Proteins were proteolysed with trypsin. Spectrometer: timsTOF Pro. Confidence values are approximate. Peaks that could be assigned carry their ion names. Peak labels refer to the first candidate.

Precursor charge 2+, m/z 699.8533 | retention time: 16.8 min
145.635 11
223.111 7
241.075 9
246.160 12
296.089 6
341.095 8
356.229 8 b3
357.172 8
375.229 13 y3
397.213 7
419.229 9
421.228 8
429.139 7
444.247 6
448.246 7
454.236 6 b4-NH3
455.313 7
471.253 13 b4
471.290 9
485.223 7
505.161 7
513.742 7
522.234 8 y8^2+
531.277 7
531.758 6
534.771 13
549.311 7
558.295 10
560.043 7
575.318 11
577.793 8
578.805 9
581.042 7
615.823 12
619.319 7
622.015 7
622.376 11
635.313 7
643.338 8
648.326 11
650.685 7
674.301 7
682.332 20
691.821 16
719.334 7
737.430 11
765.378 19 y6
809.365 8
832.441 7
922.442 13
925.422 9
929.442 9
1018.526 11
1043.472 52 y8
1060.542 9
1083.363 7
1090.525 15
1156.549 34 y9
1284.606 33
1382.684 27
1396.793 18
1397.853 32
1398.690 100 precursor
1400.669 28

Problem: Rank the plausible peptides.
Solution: {"NKLDYDQFVEK": "very likely"}

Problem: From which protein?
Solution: p25-alpha family protein, putative (PBANKA_1451200, A0A509B1E3), residues 70 to 80.

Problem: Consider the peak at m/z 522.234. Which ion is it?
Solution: The peak at m/z 522.234 is assigned to y8^2+, which represents the last 8 residues (DYDQFVEK), charge 2+.